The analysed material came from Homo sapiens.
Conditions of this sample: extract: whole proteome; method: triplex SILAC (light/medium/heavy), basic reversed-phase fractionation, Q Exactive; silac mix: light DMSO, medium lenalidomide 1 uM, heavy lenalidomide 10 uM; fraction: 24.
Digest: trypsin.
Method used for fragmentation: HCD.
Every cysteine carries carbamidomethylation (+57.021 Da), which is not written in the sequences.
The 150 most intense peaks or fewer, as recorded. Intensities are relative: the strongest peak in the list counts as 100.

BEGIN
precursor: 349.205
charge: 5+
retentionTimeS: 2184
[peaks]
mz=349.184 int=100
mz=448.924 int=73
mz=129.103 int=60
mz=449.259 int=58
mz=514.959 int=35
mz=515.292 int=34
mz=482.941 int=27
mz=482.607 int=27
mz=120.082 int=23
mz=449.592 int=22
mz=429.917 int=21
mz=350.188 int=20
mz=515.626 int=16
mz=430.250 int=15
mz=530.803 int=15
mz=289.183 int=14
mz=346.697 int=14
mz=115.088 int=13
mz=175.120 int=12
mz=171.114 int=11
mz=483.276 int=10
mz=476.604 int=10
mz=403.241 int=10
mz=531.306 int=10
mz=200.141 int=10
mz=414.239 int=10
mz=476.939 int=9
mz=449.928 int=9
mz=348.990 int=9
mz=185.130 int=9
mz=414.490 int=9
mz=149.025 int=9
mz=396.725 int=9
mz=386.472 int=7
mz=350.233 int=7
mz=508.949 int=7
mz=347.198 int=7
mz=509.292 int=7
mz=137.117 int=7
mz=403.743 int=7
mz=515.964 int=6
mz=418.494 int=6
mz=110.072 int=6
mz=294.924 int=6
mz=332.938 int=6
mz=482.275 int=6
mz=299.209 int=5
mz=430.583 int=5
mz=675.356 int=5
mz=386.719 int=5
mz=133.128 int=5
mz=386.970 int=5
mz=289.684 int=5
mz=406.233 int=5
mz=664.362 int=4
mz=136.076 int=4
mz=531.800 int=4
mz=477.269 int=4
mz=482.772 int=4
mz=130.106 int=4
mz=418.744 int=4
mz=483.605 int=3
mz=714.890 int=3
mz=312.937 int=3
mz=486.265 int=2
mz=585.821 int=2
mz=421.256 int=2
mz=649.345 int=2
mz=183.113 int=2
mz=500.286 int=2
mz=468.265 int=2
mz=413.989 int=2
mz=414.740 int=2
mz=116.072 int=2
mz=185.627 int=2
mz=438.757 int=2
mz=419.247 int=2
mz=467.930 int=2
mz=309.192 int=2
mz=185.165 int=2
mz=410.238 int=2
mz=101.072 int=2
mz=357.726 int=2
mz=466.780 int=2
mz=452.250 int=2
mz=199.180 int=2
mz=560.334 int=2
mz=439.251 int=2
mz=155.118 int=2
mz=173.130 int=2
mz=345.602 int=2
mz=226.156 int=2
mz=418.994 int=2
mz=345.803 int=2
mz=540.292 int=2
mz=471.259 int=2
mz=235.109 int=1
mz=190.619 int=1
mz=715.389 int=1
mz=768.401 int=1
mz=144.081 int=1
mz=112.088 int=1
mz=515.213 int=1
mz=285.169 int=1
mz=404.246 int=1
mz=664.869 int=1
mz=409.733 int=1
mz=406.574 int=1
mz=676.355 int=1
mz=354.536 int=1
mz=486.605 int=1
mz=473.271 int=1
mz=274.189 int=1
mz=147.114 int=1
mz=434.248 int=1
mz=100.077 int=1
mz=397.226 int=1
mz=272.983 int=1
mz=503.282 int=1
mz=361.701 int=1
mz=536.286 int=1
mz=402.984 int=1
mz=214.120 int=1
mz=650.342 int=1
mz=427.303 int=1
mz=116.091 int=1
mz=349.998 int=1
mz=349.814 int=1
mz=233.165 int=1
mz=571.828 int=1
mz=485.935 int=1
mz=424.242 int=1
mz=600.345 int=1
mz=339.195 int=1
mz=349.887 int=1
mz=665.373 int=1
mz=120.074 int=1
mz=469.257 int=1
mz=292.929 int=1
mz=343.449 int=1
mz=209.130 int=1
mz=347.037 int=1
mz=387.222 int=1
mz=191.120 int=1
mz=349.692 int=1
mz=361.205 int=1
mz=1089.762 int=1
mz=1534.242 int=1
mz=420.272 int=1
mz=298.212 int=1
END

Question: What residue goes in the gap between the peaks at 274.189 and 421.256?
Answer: Taking the difference yields 147.067, in agreement with phenylalanine (F), residue mass 147.068.

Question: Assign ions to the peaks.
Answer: y1 +R at 175.12 | y2 +V at 274.19 | y3 +F at 421.26 | y4^2 +R at 289.18 | y5^2 +D at 346.70 | y6^2 +L at 403.24 | y7^2 +A at 438.76 | y8^2 +S at 482.28 | y9^2 +P at 530.80 | y10^3 +R at 406.23 | y11^3 +A at 429.92 | y12^3 +G at 448.92 | y13^3 +T at 482.61 | y14^3 +P at 514.96 | b2 +AK at 200.14 | y4-NH3 at 560.33 | y5-NH3 at 675.36 | y8-H2O^2 at 473.27 | y10-NH3^2 at 600.35 | y12-NH3^2 at 664.36 | y13-NH3^2 at 714.89 | b2-NH3 at 183.11 | b4-H2O^2 at 190.62 | prec-H2O^5 at 345.60 | prec-NH3^5 at 345.80 | internal AL at 185.13 | internal KP at 226.16 | internal GAR at 285.17 | imm. R-NH3 at 112.09 | imm. F at 120.08 | y4^2 isotope at 289.68 | y5^2 isotope at 347.20 | y6^2 isotope at 403.74 | y6^2 2nd isotope at 404.25 | y11^3 isotope at 430.25 | y11^3 2nd isotope at 430.58 | y12^3 isotope at 449.26 | y12^3 2nd isotope at 449.59 | y12^3 3rd isotope at 449.93 | y13^3 isotope at 482.94 | y13^3 2nd isotope at 483.28 | y14^3 isotope at 515.29 | y14^3 2nd isotope at 515.63 | y14^3 3rd isotope at 515.96 | y9^2 isotope at 531.31 | y12-NH3^2 isotope at 664.87 | y12-NH3^2 2nd isotope at 665.37 | y5-NH3 isotope at 676.36 | y13-NH3^2 isotope at 715.39

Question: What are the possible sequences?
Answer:
1) AKPTGARPSALDRFVR | 99%